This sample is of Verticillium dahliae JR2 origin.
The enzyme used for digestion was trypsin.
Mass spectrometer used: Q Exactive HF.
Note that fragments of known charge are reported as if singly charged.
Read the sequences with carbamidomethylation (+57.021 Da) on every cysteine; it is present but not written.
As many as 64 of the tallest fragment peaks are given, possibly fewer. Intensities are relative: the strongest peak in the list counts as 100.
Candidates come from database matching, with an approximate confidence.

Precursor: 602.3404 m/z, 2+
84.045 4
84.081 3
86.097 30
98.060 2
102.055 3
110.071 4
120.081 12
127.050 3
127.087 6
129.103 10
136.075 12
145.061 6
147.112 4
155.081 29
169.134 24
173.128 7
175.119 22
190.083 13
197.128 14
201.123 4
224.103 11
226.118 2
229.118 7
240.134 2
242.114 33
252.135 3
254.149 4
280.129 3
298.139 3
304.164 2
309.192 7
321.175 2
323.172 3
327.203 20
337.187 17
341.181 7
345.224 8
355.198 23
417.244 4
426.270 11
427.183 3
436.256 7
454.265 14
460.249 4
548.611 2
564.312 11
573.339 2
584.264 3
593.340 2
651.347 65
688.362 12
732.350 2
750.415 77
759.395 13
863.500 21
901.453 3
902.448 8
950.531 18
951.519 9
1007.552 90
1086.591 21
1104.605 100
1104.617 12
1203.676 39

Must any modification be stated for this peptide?
The answer is no.

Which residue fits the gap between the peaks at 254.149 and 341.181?
With a residue mass of 87.032, serine (S) matches the gap of 87.032.

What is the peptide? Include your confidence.
VPGSIVSFIER, probability 0.99

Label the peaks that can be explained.
84.045 [immonium E-H2O]; 86.097 [immonium L/I]; 102.055 [immonium E]; 120.081 [immonium F]; 127.050 [internal GS-H2O]; 127.087 [internal PG-CO]; 145.061 [internal GS]; 155.081 [internal PG]; 169.134 [a2]; 173.128 [internal SI-CO]; 175.119 [y1]; 197.128 [b2]; 201.123 [internal SI]; 224.103 [internal PGS-H2O]; 242.114 [internal PGS]; 254.149 [b3]; 304.164 [y2]; 323.172 [b4-H2O]; 341.181 [b4]; 355.198 [internal PGSI]; 417.244 [y3]; 426.270 [a5]; 436.256 [b5-H2O]; 454.265 [b5]; 564.312 [y4]; 593.340 [parent-H2O++]; 651.347 [y5]; 750.415 [y6]; 863.500 [y7]; 950.531 [y8]; 1007.552 [y9]; 1086.591 [y10-H2O]; 1104.605 [y10]; 1203.676 [parent]

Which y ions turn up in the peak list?
y1, y2, y3, y4, y5, y6, y7, y8, y9 and y10.

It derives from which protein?
Eukaryotic translation initiation factor 3 subunit C (NIP1, A0A366PA69), residues 370 to 380.

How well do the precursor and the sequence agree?
From the calculated m/z, 602.3402, an error of +0.3 ppm follows.